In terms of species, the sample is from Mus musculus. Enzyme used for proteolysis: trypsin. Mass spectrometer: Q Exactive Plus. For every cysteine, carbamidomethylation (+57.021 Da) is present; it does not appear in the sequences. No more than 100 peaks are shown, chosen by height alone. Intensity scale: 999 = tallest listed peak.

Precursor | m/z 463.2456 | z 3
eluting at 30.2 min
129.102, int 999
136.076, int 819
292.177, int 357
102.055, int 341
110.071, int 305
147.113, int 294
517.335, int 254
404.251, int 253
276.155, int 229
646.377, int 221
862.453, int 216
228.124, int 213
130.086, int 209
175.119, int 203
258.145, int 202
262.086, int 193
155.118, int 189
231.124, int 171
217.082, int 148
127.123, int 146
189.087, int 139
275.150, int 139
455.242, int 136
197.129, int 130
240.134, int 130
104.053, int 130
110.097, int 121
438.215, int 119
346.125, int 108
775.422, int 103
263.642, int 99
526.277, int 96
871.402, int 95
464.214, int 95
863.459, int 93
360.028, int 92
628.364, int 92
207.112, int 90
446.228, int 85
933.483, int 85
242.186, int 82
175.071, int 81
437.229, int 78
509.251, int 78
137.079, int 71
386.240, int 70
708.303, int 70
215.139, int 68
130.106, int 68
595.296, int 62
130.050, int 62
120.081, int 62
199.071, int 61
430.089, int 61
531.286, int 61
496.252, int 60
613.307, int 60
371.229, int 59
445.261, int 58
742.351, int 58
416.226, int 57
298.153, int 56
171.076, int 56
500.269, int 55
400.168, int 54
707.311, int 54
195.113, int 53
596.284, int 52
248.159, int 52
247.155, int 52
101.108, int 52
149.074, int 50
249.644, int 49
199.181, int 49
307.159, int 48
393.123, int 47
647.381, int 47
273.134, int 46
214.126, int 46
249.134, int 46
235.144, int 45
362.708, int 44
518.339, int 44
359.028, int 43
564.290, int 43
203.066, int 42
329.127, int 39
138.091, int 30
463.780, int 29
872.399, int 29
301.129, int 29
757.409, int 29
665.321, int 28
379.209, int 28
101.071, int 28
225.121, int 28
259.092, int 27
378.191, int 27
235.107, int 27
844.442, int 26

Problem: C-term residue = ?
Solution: Lysine [K].

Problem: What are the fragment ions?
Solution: immonium K (101.108), immonium E (102.055), immonium H (110.071), a1 (127.123), y1-H2O (129.102), y1-NH3 (130.086), y1-H2O M+1 (130.106), immonium Y (136.076), immonium Y M+1 (137.079), y1 (147.113), b1 (155.118), int SE-CO (189.087), int SE-H2O (199.071), int YA-CO (207.112), int SE (217.082), b3^2 (228.124), int YA (235.107), int IK (242.186), y2-H2O (258.145), int EE (259.092), b4^2 (263.642), int HY-CO (273.134), b2-NH3 (275.150), y2 (276.155), b2 (292.177), b5-H2O^2 (298.153), int HY (301.129), b5^2 (307.159), int SEE (346.125), int EIK (371.229), y6-H2O^2 (379.209), y3-H2O (386.240), y3 (404.251), b3-H2O (437.229), b3-NH3 (438.215), b3 (455.242), int EEIK (500.269), b4-NH3 (509.251), y4 (517.335), y4 M+1 (518.339), b4 (526.277), b5-H2O (595.296), b5-NH3 (596.284), b5 (613.307), y5-H2O (628.364), y5 (646.377), y5 M+1 (647.381), b6 (742.351), y6-H2O (757.409), y6 (775.422), y7-H2O (844.442), y7 (862.453), y7 M+1 (863.459), b7 (871.402), b7 M+1 (872.399), y8 (933.483)

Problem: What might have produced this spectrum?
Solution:
1. [Delta:H(2)C(2)]-KHYASEEIKEK [strong]

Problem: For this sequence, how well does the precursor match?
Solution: The theoretical value, m/z 463.2454, yields a relative error of +0.5 ppm.

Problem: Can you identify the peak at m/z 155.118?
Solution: For m/z 155.118, the assignment is b1: the first residue (K), charge 1+.

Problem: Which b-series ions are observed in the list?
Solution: b1, b2, b3, b4, b5, b6 and b7.